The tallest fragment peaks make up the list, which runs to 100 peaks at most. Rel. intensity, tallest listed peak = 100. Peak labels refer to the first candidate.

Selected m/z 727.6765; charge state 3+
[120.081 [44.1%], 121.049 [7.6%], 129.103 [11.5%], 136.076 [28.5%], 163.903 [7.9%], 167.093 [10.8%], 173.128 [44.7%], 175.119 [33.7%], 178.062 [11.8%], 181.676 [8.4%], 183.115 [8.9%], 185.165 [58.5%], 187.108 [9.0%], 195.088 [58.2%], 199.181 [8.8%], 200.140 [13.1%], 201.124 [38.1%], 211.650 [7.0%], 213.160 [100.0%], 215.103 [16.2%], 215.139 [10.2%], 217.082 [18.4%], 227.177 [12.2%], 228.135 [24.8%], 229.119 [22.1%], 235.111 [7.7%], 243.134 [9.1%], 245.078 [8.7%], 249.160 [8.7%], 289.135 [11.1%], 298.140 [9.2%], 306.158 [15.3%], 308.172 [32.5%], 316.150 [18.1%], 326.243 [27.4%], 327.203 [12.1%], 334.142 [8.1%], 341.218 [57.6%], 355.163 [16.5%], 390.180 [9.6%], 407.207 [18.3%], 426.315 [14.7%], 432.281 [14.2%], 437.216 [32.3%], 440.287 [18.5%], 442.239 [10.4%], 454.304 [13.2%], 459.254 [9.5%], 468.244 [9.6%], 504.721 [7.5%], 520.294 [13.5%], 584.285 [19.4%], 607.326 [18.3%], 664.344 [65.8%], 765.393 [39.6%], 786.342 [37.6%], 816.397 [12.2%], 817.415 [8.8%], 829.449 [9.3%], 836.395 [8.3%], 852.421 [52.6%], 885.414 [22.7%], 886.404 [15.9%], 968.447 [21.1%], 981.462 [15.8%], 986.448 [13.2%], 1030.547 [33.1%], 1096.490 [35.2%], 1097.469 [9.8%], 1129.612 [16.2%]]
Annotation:
175.119	y1
306.158	y2
407.207	y3
520.294	y4
607.326	y5
664.344	y6
765.393	y7
852.421	y8
981.462	y9
1096.490	y10
195.088	b2
308.172	b3
437.216	b4
584.285	b5
786.342	b7
885.414	b8
986.448	b9
289.135	y2-NH3
390.180	y3-NH3
968.447	b9-H2O
167.093	a2
173.128	int VT-CO
183.115	int VT-H2O
187.108	int DV-CO
201.124	int VT
215.103	int DV
215.139	int IT
217.082	int ES
243.134	int LE
245.078	int DE
298.140	int DVT-H2O
316.150	int DVT
120.081	immonium F
Likeliest peptide: GHLEFSDVTVDESTGSITMR (confident, 99%)
Mods: none
Calculated monoisotopic mass: 2180.0056 Da
Error: +1.0 ppm
Intensity explained: 55%
Cleavages seen: 17 of 19
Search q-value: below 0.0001
Organism: Proteus mirabilis
Neutral mass: 2180.008 Da

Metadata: The study covers Candida albicans and Proteus mirabilis HI4320. Experimental condition: strain: HI4320; medium: KBM cell culture medium; treatment: none (unconditioned medium); time: 5 h. Proteins were digested with trypsin. Data acquired on Q Exactive HF.